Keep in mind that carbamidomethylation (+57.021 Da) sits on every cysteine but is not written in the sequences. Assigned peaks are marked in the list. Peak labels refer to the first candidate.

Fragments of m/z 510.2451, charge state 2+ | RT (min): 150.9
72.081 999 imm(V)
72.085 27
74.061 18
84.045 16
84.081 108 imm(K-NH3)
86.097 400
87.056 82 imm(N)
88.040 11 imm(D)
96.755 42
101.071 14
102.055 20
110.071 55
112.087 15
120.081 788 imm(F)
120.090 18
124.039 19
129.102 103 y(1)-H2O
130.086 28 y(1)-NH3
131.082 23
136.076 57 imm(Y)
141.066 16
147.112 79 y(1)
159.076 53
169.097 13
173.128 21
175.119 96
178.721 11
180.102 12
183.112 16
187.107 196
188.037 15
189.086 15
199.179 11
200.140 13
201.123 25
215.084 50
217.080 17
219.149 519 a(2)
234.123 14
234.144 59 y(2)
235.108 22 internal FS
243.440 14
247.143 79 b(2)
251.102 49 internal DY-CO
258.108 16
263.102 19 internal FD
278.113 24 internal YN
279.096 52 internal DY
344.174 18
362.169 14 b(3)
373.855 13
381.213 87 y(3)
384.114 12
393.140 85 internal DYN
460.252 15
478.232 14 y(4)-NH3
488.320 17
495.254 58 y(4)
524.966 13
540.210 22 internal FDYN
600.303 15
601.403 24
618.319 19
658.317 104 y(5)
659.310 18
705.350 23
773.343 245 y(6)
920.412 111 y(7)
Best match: VFDYNFSK [99%]
Calculated mass: 1018.4760 Da
Intensity explained: 72%
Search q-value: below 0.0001
Neutral mass: 1018.476 Da
Residues the ladder does not order: none

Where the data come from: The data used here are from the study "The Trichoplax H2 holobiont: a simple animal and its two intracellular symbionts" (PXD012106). The material is from Trichoplax sp. H2. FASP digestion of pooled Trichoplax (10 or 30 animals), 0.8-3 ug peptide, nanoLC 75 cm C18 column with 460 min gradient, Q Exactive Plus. Conditions of this sample: material: whole animals. The sample was digested using trypsin. Fragmentation by HCD.